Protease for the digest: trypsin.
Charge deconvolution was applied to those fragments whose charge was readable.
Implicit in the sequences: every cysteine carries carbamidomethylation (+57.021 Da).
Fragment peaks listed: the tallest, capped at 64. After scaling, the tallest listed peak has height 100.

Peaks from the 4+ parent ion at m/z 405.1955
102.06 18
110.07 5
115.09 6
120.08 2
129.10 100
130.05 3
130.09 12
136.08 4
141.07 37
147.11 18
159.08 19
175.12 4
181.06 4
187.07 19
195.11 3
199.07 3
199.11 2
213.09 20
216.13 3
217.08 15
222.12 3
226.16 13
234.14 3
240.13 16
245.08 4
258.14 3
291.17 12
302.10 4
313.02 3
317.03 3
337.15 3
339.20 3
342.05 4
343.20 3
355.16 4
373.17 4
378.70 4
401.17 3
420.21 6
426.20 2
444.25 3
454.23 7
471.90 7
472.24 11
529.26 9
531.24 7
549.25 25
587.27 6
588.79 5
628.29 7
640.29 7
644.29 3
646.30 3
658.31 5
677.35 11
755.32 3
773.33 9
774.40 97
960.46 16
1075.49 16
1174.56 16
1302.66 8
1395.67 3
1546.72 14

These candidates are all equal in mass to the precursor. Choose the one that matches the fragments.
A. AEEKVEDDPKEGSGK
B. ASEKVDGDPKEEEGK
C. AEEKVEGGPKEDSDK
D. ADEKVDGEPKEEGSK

D

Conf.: almost certain
Identified fragments:
147.11  y1 +K
234.14  y2 +S
291.17  y3 +G
420.21  y4 +E
549.25  y5 +E
677.35  y6 +K
774.40  y7 +P
960.46  y9 +GE
1075.49  y10 +D
1174.56  y11 +V
1302.66  y12 +K
1546.72  y14 +DE
187.07  b2 +AD
658.31  b6
129.10  y1-H2O
130.09  y1-NH3
216.13  y2-H2O
531.24  y5-H2O
378.70  y7-H2O++
426.20  b4-H2O
640.29  b6-H2O
159.08  a2
217.08  DE-CO internal
226.16  PK internal
240.13  EK-H2O internal
245.08  DE internal
258.14  EK internal
302.10  DGE internal
343.20  KVD internal
355.16  DEK-H2O internal
373.17  DEK internal
401.17  VDGE internal
472.24  DEKV internal
628.29  PKEEGS internal
102.06  Imm-E